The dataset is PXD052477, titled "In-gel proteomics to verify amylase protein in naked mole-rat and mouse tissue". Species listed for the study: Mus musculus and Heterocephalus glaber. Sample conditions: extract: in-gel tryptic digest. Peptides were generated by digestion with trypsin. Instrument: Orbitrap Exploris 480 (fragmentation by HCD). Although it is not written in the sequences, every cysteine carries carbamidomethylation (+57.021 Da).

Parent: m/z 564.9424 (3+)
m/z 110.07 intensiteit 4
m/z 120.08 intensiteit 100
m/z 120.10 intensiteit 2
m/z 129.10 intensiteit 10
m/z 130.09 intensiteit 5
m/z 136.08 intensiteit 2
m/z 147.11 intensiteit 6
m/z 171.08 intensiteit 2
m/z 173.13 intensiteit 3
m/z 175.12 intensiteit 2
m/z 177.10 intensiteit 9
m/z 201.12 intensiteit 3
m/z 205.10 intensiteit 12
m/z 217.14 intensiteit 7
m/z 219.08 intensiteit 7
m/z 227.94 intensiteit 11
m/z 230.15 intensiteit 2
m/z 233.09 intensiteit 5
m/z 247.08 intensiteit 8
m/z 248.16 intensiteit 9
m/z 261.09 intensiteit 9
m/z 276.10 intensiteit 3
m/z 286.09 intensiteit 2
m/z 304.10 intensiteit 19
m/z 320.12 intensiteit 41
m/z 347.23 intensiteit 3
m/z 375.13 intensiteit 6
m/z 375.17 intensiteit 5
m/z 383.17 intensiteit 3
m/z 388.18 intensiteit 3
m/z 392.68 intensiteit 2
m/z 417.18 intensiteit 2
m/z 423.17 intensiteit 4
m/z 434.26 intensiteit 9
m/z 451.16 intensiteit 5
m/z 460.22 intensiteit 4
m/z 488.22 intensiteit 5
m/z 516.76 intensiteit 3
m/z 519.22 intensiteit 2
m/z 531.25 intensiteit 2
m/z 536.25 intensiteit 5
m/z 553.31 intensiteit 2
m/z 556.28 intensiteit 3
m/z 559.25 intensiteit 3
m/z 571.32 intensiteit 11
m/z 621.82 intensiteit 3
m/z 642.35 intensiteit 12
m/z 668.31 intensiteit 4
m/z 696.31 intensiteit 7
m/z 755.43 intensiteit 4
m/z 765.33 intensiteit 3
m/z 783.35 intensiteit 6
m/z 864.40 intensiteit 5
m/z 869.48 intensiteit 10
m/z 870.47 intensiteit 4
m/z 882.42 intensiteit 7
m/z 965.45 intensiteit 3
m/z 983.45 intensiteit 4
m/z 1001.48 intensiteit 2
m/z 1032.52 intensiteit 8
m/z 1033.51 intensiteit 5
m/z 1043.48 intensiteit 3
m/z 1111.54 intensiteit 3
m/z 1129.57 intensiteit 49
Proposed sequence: FGDMIP(+15.99)M(+15.99)NLAHSVTK
Confidence in the match: tentative
Other candidates: FGDM(+15.99)IPM(+15.99)NLAHSVTK - tentative
Neutral mass: 1691.805 Da
Fragment annotation (best match):
immonium H: 110.07
immonium F: 120.08
y1-H2O: 129.10
y1-NH3: 130.09
y1: 147.11
int(VT-CO): 173.13
a2: 177.10
int(VT): 201.12
b2: 205.10
int(DM-CO): 219.08
y2-H2O: 230.15
int(P(+15.99)M(+15.99)-CO): 233.09
int(DM): 247.08
y2: 248.16
int(P(+15.99)M(+15.99)): 261.09
int(GDM): 304.10
b3: 320.12
y3: 347.23
int(M(+15.99)NL): 375.17
y4: 434.26
b4: 451.16
int(IP(+15.99)M(+15.99)N): 488.22
y5-H2O: 553.31
y10-H2O^2+: 556.28
y5: 571.32
y11^2+: 621.82
y6: 642.35
y7: 755.43
b14-NH3^2+: 765.33
y8: 869.48
y10-H2O: 1111.54
y10: 1129.57